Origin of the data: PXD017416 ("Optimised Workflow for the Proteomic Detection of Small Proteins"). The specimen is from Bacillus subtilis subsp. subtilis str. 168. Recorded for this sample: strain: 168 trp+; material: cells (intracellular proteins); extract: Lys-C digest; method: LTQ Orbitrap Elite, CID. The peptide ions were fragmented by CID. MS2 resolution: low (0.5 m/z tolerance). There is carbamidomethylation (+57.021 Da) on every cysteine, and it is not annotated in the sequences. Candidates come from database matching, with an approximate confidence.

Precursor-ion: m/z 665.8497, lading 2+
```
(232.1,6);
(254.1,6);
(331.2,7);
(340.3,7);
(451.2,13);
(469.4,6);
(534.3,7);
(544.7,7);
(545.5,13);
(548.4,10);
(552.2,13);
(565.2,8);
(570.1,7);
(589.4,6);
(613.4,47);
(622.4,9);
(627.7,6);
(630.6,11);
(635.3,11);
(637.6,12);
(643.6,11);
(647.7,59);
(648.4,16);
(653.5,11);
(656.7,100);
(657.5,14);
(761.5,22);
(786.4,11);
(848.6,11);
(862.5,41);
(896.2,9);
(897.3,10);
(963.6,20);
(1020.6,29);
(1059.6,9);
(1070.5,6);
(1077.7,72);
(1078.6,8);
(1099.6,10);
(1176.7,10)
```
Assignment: GPVGGTTTDTLVGR
Confidence: 0.99
Mods: none
Monoisotopic mass: 1329.6888 Da
Error: -3.0 ppm
Share of listed intensity explained: 60%
Backbone bonds with an ion: 10 of 13
Taxon: Bacillus subtilis
Measured neutral mass: 1329.685 Da
Order taken from the database: T8-D9, T10-L11, G13-R14
Matched peaks: y2 (232.1), y3 (331.2), y5 (545.5), y7 (761.5), y8 (862.5), y9 (963.6), y10 (1020.6), y11 (1077.7), y12 (1176.7), y13^2 (637.6), b3 (254.1), b6 (469.4), b9 (786.4), b12 (1099.6), y11-18 (1059.6), b6-18 (451.2), b8-18 (653.5), a5 (340.3), p-18^2 (656.7), y11 13C (1078.6)